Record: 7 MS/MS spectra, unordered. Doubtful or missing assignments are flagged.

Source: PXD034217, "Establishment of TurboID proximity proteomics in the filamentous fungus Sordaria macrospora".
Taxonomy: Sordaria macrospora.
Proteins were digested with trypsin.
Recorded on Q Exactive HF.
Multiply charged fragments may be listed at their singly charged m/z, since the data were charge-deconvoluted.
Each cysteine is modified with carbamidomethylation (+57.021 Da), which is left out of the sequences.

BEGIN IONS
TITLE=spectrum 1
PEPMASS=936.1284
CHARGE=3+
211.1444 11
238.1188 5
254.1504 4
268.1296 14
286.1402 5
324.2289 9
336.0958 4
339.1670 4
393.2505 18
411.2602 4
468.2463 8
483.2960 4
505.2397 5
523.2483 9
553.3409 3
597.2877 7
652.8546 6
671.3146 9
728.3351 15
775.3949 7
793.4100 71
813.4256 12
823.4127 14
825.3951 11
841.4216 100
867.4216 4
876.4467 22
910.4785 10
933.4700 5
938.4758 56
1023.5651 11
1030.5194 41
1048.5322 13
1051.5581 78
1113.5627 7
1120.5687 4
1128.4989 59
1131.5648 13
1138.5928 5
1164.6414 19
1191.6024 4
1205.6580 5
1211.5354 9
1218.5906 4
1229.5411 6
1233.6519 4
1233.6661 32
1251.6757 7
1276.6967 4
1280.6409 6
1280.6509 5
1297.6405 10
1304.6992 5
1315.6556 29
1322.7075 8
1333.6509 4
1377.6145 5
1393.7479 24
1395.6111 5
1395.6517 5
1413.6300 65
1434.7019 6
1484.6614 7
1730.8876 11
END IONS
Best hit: LGHSEFGLPILSAAPSTPGT[Phospho]PVESSFK, probability 99%
Ions assigned: 841.42: b8; 1051.56: b10; 793.41: y7; 1413.63: y13; 1128.50: y10; 938.48: b9; 1030.52: y10-H3PO4; 1233.67: b12-H2O; 1315.66: y13-H3PO4; 1393.75: b14; 876.45: y8-H3PO4; 1164.64: b11; 728.34: b7; 823.41: b8-H2O; 268.13: int PST-H2O; 1131.56: y11-H3PO4; 813.43: a8; 211.14: int LP; 1023.57: a10; 910.48: a9; 324.23: int LPI; 1211.54: y11-H2O; 671.31: b6; 468.25: y4; 1322.71: b13; 597.29: y5; 1251.68: b12; 1484.66: y14; 775.39: y7-H2O; 1229.54: y11; 652.85: b13-H2O^2; 1395.61: y13-H2O; 1304.70: b13-H2O; 286.14: int PST; 933.47: y9-H3PO4; 1218.59: y12-H3PO4; 411.26: int PILS; 336.10: int PGT[Phospho]

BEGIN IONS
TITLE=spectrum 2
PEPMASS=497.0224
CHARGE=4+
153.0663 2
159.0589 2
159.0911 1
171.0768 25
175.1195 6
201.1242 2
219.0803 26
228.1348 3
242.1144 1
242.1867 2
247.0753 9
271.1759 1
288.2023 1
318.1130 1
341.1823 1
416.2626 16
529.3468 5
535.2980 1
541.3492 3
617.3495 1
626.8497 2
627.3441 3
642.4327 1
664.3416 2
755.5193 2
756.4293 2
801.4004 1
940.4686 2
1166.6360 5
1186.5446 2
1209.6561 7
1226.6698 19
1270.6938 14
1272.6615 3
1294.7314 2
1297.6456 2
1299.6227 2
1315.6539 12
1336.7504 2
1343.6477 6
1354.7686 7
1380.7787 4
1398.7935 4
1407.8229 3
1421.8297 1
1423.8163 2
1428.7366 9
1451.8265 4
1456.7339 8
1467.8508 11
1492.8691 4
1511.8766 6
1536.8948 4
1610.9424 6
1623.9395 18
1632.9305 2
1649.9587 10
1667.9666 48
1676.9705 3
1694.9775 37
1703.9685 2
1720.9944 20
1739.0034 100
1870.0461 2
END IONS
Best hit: unidentified

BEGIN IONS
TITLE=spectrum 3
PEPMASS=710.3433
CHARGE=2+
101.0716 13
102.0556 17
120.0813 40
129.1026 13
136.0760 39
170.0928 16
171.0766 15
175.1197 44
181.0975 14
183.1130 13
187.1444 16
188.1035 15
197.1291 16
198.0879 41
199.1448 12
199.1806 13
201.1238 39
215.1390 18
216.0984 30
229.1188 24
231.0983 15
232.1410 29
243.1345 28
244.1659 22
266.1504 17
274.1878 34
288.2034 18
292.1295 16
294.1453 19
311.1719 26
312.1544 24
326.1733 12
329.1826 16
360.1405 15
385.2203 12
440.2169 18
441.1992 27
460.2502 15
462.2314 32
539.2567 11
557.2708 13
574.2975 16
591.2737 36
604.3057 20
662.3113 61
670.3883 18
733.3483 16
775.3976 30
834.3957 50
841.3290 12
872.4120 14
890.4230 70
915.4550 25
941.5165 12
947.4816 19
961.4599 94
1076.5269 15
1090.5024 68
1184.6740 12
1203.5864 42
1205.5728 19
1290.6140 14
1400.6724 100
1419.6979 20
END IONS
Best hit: ITEEITEGDEKR, probability 90%
Ions assigned: 834.40: y7; 175.12: y1; 1419.70: parent; 604.31: y5; 1205.57: y10; 947.48: y8; 215.14: b2; 102.06: immonium E; 187.14: a2; 733.35: y6; 197.13: b2-H2O; 1076.53: y9; 326.17: b3-H2O

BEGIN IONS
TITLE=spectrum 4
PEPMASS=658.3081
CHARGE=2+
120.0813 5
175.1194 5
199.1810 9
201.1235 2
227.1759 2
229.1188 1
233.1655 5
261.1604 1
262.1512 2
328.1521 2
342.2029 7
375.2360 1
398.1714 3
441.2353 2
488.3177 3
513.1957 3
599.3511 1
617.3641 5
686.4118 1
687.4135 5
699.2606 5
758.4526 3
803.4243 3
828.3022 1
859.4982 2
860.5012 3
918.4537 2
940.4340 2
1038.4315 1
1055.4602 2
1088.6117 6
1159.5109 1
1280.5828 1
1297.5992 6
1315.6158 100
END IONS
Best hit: FLDDADELLSR, carrying a sodium ion in place of a proton (+21.982 Da) at an undetermined site, probability 90%
Ions assigned: 1315.62: parent; 617.36: y5; 120.08: immonium F; 175.12: y1; 699.26: b6; 233.17: a2; 513.20: b4; 803.42: y7; 488.32: y4; 398.17: b3; 1055.46: y9; 918.45: y8; 262.15: y2; 1038.43: y9-NH3; 599.35: y5-H2O; 828.30: b7; 261.16: b2; 375.24: y3

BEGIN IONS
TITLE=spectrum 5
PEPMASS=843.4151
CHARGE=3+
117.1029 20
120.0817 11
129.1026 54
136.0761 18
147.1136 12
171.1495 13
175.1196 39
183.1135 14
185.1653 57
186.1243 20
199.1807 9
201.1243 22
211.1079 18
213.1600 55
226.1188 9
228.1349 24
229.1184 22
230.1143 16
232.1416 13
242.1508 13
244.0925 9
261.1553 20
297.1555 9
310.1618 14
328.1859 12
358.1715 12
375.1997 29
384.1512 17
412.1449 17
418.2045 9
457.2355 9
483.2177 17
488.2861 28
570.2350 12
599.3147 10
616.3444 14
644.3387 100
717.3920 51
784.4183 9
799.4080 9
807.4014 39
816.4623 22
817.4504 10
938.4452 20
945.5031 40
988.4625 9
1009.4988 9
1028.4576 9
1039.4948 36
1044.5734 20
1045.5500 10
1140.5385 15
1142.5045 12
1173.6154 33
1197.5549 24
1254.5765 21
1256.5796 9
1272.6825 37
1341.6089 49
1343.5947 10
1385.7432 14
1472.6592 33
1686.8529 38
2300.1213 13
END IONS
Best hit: no reliable match

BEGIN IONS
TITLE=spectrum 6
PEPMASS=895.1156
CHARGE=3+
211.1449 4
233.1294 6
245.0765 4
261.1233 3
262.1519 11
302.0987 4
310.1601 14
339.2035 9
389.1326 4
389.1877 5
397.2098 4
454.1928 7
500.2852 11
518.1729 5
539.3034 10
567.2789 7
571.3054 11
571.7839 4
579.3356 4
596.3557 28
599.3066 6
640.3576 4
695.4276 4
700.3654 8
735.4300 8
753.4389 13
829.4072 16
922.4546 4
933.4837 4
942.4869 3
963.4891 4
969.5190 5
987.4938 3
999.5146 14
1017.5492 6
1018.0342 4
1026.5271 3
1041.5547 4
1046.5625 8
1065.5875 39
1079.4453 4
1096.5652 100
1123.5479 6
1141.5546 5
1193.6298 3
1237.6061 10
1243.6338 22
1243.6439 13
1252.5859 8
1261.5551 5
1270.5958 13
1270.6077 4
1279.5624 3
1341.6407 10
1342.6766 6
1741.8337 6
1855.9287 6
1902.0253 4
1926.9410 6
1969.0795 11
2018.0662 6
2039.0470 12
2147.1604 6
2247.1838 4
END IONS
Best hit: LAK[Biotin]TISEGDEAVFPGIEEAPLDR, probability 80%
Ions assigned: 1096.57: y10; 1243.63: y11; 829.41: y7; 999.51: y9; 753.44: b5; 1270.60: b10; 500.29: y4; 539.30: b3; 1341.64: b11; 700.37: y6; 735.43: b5-H2O; 1252.59: b10-H2O; 1342.68: y12; 1123.55: b9-H2O; 1741.83: b15; 969.52: b7; 1141.55: b9; 302.10: int EGD; 640.36: b4; 922.45: y17^2; 389.13: int SEGD; 211.14: int PL; 245.08: int DE; 397.21: int PGIE; 942.49: y8; 1026.53: b8

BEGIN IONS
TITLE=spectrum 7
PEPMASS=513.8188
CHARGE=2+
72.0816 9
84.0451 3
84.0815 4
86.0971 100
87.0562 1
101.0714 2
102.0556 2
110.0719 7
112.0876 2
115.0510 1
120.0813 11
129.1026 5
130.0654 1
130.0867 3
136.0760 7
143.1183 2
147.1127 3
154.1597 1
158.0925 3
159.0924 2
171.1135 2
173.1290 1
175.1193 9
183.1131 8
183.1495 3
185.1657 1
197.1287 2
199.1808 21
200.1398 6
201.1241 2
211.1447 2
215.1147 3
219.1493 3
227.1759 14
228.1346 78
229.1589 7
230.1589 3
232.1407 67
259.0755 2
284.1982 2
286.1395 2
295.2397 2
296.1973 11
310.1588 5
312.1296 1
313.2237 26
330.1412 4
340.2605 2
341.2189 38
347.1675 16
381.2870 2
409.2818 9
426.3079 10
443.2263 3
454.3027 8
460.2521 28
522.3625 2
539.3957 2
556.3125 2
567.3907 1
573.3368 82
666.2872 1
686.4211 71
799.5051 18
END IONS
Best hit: LNLLR[Deamidated]QLR, probability 70%
Ions assigned: 86.10: immonium L/I; 228.13: b2; 341.22: b3; 313.22: a3; 199.18: int LL-CO; 227.18: int LL; 426.31: a4; 175.12: y1; 454.30: b4; 200.14: a2; 158.09: y1-NH3; 84.05: immonium Q-NH3; 112.09: immonium R-NH3; 101.07: immonium Q; 87.06: immonium N